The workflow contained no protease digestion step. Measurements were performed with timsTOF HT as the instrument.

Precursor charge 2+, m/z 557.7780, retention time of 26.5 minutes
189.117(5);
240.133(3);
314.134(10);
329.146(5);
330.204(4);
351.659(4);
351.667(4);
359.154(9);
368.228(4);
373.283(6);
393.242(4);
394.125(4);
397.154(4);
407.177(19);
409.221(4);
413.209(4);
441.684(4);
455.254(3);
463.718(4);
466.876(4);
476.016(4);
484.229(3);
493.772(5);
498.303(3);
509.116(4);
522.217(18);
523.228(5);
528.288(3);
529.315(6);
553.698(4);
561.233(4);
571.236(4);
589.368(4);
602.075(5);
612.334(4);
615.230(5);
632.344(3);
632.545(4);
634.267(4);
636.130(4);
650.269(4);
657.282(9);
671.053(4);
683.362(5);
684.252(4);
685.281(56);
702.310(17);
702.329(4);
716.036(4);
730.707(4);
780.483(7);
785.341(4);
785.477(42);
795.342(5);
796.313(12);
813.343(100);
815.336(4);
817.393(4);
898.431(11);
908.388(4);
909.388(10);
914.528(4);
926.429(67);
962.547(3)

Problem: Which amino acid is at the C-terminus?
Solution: G (glycine).

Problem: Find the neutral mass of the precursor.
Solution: Applying (m/z − 1.00728) × 2 yields 1113.541 Da.

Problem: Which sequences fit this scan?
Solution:
1. KDDYYQILG, 0.95

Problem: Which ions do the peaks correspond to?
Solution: b3 (359.154) | b4 (522.217) | b5 (685.281) | b6 (813.343) | b6^2 (407.177) | b7 (926.429) | b7^2 (463.718) | b6-H2O (795.342) | b6-NH3 (796.313) | b7-NH3 (909.388) | a7 (898.431) | internal DDY (394.125)

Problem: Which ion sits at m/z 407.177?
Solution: Ion: b6^2. m/z: 407.177. Corresponds to the first 6 residues (KDDYYQ), charge 2+.